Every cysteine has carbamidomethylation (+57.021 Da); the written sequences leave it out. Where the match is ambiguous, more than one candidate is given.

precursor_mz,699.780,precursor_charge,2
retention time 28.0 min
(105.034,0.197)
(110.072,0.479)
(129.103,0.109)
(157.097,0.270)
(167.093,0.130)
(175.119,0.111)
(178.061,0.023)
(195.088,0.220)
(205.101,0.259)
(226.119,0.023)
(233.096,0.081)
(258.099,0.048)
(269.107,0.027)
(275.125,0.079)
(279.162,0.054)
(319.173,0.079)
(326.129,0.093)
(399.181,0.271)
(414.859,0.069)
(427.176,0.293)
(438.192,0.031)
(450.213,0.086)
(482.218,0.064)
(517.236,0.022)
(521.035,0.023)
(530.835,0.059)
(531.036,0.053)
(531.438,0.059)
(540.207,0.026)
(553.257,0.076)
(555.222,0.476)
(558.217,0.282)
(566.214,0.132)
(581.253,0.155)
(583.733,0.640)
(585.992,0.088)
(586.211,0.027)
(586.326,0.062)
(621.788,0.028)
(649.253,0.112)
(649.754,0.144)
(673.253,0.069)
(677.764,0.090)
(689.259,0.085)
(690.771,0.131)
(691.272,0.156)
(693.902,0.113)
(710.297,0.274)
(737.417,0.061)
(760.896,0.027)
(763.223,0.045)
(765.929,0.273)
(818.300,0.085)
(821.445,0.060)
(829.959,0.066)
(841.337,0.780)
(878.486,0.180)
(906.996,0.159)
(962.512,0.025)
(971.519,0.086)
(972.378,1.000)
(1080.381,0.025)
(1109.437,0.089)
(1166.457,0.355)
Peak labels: y1 +R 175.119, y3 +GS 319.173, y4 +M 450.213, y5 +M 581.253, y6 +E 710.297, y7 +M 841.337, y8 +M 972.378, y9 +H 1109.437, y9++ 555.222, y10 +G 1166.457, y10++ 583.733, y11++ +M 649.253, b2 +TM 233.096, b4 +GH 427.176, b5 +M 558.217, b6 +M 689.259, b7 +E 818.300, b9 +MM 1080.381, b5-H2O 540.207, a2 205.101, a4 399.181, prec-H2O++ 690.771, internal GH-CO 167.093, internal GH 195.088, internal HM 269.107, internal MGH 326.129, immonium H 110.072, y11++ 13C 649.754, prec-H2O++ 13C 691.272
Likeliest peptide: TMGHMMEMMGSR
Confidence in the match: 0.99
Modifications: none
Elemental formula: C53H91N17O17S5
Matched intensity: 71%
Backbone bonds with an ion: 10 of 11
Source protein: Cyclic AMP-responsive element-binding protein 5 (CREB5, Q02930)
Position in protein: 254-265
Taxon: Homo sapiens
Measured neutral mass: 1397.545 Da

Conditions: Species of origin: Homo sapiens. Conditions of this sample: strain: U2OS; material: cells; extract: SUMO-modified peptides enriched; method: Q Exactive HF, fractionated; fraction: fraction 5. Peptide fragmentation: HCD.